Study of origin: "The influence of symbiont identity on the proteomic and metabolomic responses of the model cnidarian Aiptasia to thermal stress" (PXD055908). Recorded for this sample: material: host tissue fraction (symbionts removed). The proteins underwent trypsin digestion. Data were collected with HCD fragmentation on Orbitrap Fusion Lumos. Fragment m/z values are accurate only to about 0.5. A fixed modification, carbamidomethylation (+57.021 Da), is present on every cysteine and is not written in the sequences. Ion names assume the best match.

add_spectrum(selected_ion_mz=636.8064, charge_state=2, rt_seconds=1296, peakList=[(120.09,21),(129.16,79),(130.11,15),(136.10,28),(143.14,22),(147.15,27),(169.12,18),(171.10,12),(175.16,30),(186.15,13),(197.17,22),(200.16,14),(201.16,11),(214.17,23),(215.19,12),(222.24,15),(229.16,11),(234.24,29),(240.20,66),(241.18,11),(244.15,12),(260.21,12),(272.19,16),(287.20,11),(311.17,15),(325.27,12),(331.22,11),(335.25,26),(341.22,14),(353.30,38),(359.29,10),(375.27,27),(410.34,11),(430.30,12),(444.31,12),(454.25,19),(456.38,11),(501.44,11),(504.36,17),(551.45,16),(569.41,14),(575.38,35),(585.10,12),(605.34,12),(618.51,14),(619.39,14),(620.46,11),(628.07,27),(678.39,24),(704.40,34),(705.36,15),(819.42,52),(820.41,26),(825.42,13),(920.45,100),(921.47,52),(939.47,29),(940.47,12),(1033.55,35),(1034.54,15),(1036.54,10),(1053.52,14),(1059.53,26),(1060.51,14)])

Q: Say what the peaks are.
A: y8 at 920.45, b2 at 240.20, y7 at 819.42, y8 iso1 at 921.47, b3 at 353.30, y9 at 1033.55, y5 at 575.38, y6 at 704.40, y1 at 175.16, y3 at 375.27, prec-H2O++ at 628.07, y7 iso1 at 820.41, b3-H2O at 335.25, b4 at 454.25, y4 at 504.36, y6 iso1 at 705.36, b2-H2O at 222.24, y9 iso1 at 1034.54, b5 at 569.41, a3 at 325.27, y7++ at 410.34, y2-NH3 at 287.20

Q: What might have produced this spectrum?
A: (-17.03)-QKITDEAEAER [high]

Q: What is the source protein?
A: Major vault protein (A0A913Y779), residues 714 to 724; number of other genes with the same peptide: 1.

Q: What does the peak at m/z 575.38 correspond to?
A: It is y5 at m/z 575.38: the last 5 residues (AEAER), charge 1+.